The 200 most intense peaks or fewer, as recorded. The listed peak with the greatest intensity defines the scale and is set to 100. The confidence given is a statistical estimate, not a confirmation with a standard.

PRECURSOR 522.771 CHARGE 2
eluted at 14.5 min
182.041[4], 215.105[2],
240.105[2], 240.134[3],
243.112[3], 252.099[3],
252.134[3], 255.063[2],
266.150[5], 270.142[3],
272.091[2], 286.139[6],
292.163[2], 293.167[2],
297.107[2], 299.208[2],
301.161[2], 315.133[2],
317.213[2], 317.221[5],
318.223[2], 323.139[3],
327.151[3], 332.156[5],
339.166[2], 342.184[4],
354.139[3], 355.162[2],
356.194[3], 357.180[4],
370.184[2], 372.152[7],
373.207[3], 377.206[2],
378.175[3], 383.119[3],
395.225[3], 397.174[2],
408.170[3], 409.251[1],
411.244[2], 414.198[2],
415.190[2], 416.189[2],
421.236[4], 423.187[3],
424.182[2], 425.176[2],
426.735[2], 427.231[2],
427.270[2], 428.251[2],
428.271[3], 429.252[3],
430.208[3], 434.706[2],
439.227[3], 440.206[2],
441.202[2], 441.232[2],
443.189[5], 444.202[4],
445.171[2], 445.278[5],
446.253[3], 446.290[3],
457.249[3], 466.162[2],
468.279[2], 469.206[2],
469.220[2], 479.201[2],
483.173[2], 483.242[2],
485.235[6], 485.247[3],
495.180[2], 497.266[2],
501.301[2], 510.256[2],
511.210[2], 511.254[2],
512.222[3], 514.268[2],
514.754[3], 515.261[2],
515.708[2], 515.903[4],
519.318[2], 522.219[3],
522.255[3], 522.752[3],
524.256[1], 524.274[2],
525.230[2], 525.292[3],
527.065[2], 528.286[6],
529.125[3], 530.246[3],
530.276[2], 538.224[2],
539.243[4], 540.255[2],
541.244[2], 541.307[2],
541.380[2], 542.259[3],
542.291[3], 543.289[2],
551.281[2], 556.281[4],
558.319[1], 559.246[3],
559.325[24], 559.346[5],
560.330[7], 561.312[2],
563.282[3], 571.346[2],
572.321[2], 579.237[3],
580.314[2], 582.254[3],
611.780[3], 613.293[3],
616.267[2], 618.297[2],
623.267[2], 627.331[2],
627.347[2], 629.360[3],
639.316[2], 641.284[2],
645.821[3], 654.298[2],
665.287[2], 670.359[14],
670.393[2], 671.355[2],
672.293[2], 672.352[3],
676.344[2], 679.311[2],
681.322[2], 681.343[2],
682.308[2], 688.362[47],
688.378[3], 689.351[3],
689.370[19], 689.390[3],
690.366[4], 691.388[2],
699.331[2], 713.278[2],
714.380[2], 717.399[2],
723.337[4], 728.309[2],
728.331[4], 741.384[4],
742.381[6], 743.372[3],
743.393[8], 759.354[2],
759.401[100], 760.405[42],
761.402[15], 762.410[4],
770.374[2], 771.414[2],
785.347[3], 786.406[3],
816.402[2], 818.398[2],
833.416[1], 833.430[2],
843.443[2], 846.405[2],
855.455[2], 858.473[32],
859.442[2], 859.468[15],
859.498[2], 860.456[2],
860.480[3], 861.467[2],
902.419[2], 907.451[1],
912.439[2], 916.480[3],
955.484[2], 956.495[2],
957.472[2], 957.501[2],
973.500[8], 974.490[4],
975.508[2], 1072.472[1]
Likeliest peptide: ADVAENQLGK, firm
Molecular formula: C43H73N13O17; Theoretical neutral mass: 1043.5247 Da; Intensity explained: 49%; Bond coverage: 7 of 9
Ions assigned: 317.221 y3, 445.278 y4, 559.325 y5, 688.362 y6, 759.401 y7, 858.473 y8, 973.500 y9, 286.139 b3, 357.180 b4, 728.331 b7, 299.208 y3-H2O, 427.270 y4-H2O, 428.251 y4-NH3, 542.291 y5-NH3, 670.359 y6-H2O, 741.384 y7-H2O, 742.381 y7-NH3, 955.484 y9-H2O, 339.166 b4-H2O, 582.254 b6-H2O, 514.268 parent-NH3++, 215.105 internal-DV, 243.112 internal-NQ, 315.133 internal-AEN, 356.194 internal-NQL, 372.152 internal-ENQ, 414.198 internal-VAEN, 443.189 internal-AENQ, 485.235 internal-ENQL, 318.223 y3 M+1, 560.330 y5 M+1, 689.370 y6 M+1, 760.405 y7 M+1, 761.402 y7 M+2, 762.410 y7 M+3, 956.495 y9-H2O M+1

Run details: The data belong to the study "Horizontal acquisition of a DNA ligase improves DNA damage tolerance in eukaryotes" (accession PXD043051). The sample under study is from Adineta vaga. The enzyme used for digestion was trypsin. Data acquired on timsTOF Pro.